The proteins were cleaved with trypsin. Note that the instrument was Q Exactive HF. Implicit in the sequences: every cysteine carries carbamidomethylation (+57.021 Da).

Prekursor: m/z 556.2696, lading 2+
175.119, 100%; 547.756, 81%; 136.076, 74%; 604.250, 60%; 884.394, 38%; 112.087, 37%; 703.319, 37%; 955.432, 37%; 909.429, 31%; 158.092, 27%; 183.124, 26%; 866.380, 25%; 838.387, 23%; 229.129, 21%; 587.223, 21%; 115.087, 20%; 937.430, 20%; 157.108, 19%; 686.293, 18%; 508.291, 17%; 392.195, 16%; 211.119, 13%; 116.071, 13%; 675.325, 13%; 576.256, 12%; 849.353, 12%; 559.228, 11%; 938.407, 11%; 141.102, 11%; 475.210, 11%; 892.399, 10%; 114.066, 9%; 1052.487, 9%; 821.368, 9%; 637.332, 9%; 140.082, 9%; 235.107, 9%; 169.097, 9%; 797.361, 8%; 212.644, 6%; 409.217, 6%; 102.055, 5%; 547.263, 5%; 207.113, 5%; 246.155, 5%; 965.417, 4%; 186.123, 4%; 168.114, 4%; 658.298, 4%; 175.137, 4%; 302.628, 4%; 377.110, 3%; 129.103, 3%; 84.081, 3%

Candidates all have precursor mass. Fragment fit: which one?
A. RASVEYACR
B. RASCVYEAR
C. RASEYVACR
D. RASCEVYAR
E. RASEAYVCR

Answer D: RASCEVYAR.

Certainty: 99%
Fragment ions: 175.119: y1; 547.756: prec-NH3²⁺; 136.076: immonium Y; 604.250: b5; 884.394: y7; 112.087: immonium R-NH3; 703.319: b6; 955.432: y8; 909.429: a8; 158.092: y1-NH3; 866.380: b7; 838.387: a7; 229.129: y2-NH3; 587.223: b5-NH3; 937.430: b8; 157.108: y1-H2O; 686.293: b6-NH3; 508.291: y4; 392.195: y3-NH3; 211.119: b2-NH3; 675.325: a6; 576.256: a5; 849.353: b7-NH3; 938.407: y8-NH3; 475.210: b4; 637.332: y5; 235.107: int YA; 797.361: y6; 409.217: y3; 102.055: immonium E; 547.263: prec-H2O²⁺; 207.113: int YA-CO; 246.155: y2; 302.628: b5²⁺; 377.110: int SCE